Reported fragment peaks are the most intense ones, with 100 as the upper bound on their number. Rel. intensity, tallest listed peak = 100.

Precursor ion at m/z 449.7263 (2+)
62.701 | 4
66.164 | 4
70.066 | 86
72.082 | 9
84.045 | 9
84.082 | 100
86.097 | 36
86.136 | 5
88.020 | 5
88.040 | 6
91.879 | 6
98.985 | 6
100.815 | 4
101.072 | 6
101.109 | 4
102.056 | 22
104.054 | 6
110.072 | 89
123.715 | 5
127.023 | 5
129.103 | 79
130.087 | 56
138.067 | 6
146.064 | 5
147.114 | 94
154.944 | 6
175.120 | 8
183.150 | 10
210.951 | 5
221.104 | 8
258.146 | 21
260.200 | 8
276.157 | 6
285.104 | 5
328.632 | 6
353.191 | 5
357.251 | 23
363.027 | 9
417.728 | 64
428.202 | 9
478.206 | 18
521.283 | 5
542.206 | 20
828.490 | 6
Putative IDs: {"HM(ox)QEPLK": 0.95}
Calculated monoisotopic mass: 897.4378 Da | Mass error: +0.2 ppm | Matched intensity: 81% | Cleavages seen: 4 of 6 | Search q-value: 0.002 | Protein match: Microtubule-associated protein 1A (MAP1A, P78559) | Observed mass: 897.438 Da
Assignments: imm. K-NH3 = 84.082 | y1 = 147.114 | imm. H = 110.072 | imm. P = 70.066 | y1-H2O = 129.103 | precursor-CH4SO++ = 417.728 | y1-NH3 = 130.087 | imm. L/I = 86.097 | y3 = 357.251 | imm. E = 102.056 | b4 = 542.206 | b4-CH4SO = 478.206 | imm. E-H2O = 84.045 | b2-CH4SO = 221.104 | y2 = 260.200 | imm. M = 104.054 | imm. Q = 101.072 | b2 = 285.104 | imm. K = 101.109

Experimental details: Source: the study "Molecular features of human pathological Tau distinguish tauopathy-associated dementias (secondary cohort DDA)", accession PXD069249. Origin (species): Homo sapiens. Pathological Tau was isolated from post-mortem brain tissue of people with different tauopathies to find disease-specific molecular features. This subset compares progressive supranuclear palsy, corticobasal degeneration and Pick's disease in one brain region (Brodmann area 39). Sample details: material: brain tissue, Brodmann area 39; extract: sarkosyl-insoluble fraction; clinical group: progressive supranuclear palsy. Digestion protease: trypsin. Spectra from Q Exactive HF, fragmentation method HCD.